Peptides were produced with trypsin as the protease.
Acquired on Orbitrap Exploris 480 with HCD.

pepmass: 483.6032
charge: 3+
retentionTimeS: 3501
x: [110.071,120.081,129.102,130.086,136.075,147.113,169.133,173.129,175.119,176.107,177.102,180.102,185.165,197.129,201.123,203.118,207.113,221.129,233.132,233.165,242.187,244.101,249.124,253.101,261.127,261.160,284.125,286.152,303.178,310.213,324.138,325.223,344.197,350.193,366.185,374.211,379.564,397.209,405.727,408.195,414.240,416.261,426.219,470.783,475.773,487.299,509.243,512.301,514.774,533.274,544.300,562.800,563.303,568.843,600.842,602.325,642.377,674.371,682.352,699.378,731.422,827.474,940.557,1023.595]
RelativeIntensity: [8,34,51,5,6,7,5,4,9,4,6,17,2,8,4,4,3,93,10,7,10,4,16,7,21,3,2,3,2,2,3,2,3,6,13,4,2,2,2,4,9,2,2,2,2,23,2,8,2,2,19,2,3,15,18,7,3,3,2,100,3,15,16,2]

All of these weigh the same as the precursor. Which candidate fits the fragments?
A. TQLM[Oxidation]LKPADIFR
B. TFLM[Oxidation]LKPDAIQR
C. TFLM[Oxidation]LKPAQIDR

Answer B: TFLM[Oxidation]LKPDAIQR. Matched b and y ions: 3 for A, 16 for B and 13 for C.

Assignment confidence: 99%
Ions assigned: {"y6": 699.378, "a2": 221.129, "immonium F": 120.081, "y4": 487.299, "int(LM[Oxidation])": 261.127, "y9++": 544.300, "y10++": 600.842, "b2": 249.124, "y8": 940.557, "y10-CH4SO++": 568.843, "y7": 827.474, "int(LK)": 242.187, "int(LM[Oxidation]-CO)": 233.132, "y1": 175.119, "y7++": 414.240, "y9-CH4SO++": 512.301, "y5": 602.325, "int(FL-CO)": 233.165, "y6++": 350.193, "int(LM[Oxidation]L)": 374.211, "int(FLM[Oxidation])": 408.195, "y11-CH4SO++": 642.377, "b3-H2O": 344.197, "y2-NH3": 286.152, "y11++": 674.371, "int(FL)": 261.160, "y9-CH4SO": 1023.595, "y6-NH3": 682.352, "y8++": 470.783, "y2": 303.178, "y7-NH3++": 405.727, "y3": 416.261, "int(PDAI)": 397.209, "int(PDA)": 284.125, "b4": 509.243}